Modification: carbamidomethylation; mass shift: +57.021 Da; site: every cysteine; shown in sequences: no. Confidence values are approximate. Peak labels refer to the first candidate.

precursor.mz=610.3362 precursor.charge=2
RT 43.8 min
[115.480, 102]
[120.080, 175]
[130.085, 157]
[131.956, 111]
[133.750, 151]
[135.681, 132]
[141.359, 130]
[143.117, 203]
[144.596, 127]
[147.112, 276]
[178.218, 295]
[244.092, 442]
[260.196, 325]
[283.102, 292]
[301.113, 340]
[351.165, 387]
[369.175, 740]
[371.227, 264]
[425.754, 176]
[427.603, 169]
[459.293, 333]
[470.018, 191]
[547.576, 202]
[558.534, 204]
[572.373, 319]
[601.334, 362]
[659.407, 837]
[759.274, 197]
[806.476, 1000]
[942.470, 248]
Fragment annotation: 147.112 -> y1 | 260.196 -> y2 | 459.293 -> y4 | 572.373 -> y5 | 659.407 -> y6 | 806.476 -> y7 | 244.092 -> b2 | 301.113 -> b3 | 130.085 -> y1-NH3 | 371.227 -> y3-NH3 | 283.102 -> b3-H2O | 942.470 -> b9-H2O | 601.334 -> p-H2O++ | 120.080 -> imm(F)
Shortlist:
1. QDGIFSLAQIK | secure, 99%
Precursor mass error: -2.4 ppm; Explained intensity: 60%; Bond coverage: 8 of 10; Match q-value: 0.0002; Taxon: Flavobacterium johnsoniae; Measured neutral mass: 1218.658 Da; Stretches of unproven order: Q1-D2, A8-Q9

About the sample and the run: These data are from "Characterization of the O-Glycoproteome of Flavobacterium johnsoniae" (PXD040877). Species: Flavobacterium johnsoniae UW101. Experimental condition: strain: UW101; extract: SDS-PAGE gel bands, trypsin digest. Cleavage enzyme: trypsin. MS/MS acquired on Orbitrap Fusion Lumos.